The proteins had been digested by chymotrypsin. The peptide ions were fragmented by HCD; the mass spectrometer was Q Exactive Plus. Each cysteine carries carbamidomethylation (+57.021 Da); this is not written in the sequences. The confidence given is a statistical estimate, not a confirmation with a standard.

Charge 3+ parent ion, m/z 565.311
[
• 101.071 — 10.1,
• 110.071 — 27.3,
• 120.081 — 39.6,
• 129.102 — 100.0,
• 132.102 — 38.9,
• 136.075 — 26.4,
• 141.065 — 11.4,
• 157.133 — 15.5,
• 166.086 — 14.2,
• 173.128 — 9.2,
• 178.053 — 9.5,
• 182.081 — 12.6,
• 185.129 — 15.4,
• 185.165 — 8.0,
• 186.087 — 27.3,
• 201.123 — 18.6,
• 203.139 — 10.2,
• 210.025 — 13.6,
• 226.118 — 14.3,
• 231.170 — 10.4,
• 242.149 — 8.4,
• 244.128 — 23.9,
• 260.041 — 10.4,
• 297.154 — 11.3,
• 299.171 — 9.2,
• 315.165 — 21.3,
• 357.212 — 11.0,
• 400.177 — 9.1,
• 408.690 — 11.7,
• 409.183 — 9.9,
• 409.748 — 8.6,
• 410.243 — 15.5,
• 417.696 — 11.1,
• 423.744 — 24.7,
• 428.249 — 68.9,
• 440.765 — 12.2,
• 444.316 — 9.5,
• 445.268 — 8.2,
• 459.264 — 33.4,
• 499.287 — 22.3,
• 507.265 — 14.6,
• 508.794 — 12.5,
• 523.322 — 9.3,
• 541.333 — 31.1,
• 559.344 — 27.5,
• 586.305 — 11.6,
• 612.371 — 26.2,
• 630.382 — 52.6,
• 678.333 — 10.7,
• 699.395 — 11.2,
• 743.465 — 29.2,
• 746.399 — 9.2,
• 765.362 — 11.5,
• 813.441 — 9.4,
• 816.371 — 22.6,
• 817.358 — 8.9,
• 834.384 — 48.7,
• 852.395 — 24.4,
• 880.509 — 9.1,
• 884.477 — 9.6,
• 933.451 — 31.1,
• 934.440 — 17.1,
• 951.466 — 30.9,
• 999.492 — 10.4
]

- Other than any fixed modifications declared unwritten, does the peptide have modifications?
  No modifications to list.

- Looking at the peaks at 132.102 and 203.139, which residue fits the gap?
  The separation is 71.037, consistent with alanine (A) at residue mass 71.037.

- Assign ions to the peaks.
  132.102 → y1
203.139 → y2
444.316 → y4
559.344 → y5
630.382 → y6
743.465 → y7
186.087 → b2
299.171 → b3
507.265 → b5
678.333 → b7
765.362 → b8
852.395 → b9
951.466 → b10
746.399 → b15++
185.129 → y2-H2O
541.333 → y5-H2O
612.371 → y6-H2O
834.384 → b9-H2O
417.696 → b9-H2O++
933.451 → b10-H2O
934.440 → b10-NH3
244.128 → internal DK
315.165 → internal ADK
357.212 → internal DKI
428.249 → internal LADK
110.071 → immonium H

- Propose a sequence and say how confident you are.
  - ANIAHGNSSVLADKIAL (confidence 99%)

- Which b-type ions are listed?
  b2, b3, b5, b7, b8, b9, b10 and b15.

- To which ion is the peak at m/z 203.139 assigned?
  Ion y2 is the peak at m/z 203.139: the last 2 residues (AL), charge 1+.

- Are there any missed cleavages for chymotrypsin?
  1 skipped, after L11.

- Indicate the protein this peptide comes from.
  Monofunctional C1-tetrahydrofolate synthase, mitochondrial (MTHFD1L, Q6UB35), residues 683 to 699.